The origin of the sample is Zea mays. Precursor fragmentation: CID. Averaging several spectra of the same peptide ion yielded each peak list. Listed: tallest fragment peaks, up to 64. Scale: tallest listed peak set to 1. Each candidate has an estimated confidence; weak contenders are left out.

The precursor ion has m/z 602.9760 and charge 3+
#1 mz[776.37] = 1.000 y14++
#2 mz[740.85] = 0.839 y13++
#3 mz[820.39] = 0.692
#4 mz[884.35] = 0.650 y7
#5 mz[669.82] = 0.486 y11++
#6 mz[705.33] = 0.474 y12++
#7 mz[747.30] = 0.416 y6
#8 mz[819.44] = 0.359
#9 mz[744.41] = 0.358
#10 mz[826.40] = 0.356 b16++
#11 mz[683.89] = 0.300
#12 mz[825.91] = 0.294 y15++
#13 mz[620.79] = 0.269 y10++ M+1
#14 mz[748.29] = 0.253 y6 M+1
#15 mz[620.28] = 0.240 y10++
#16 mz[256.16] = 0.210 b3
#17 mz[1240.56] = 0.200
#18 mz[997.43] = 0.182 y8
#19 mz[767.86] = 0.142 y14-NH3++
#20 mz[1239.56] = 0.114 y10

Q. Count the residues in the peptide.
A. Its length is 17 residues.

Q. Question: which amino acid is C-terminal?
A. H, that is, histidine.

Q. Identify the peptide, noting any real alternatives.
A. GVVAAAVELLHSQNFDH
Assignment confidence: 0.99

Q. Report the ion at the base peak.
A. What appears at m/z 776.37 is y14++, namely the last 14 residues (AAAVELLHSQNFDH), charge 2+.

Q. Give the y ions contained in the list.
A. y6, y7, y8, y10, y11, y12, y13, y14 and y15.

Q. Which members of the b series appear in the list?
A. b3 and b16.

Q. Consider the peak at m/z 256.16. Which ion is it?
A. Assignment for m/z 256.16: b3, i.e. the first 3 residues (GVV), charge 1+.